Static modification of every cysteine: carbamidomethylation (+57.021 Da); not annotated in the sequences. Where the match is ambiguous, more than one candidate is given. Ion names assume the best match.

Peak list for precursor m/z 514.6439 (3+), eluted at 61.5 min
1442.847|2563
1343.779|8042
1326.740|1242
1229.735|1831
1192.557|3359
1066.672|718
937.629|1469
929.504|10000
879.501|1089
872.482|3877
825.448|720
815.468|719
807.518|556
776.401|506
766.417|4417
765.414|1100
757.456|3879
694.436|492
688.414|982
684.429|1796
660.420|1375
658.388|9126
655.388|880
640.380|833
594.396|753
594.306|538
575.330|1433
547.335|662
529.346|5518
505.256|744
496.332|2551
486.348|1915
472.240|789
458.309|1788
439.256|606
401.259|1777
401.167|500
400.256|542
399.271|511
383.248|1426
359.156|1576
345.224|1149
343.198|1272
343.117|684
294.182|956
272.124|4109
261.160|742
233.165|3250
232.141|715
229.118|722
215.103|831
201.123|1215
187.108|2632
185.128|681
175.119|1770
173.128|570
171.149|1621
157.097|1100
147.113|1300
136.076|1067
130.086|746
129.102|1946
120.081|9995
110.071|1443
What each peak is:
- 136.076: imm(Y)
- 171.149: a2
- 175.119: y1
- 694.436: y6-17
- 807.518: y7-17
- 937.629: y8
- 1066.672: y9
- 1229.735: y10
- 1326.740: y11-17
- 1343.779: y11
- 1442.847: y12
Best match: VVNYELLVRPALR [0.99]
Elemental formula: C71H120N20O18
Explained intensity: 17%
Bonds covered: 6 of 12
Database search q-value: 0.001
Observed mass: 1540.910 Da
Residues whose order the peaks leave open: L6-L12

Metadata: Protease: trypsin. Spectra were acquired on Orbitrap Exploris 480.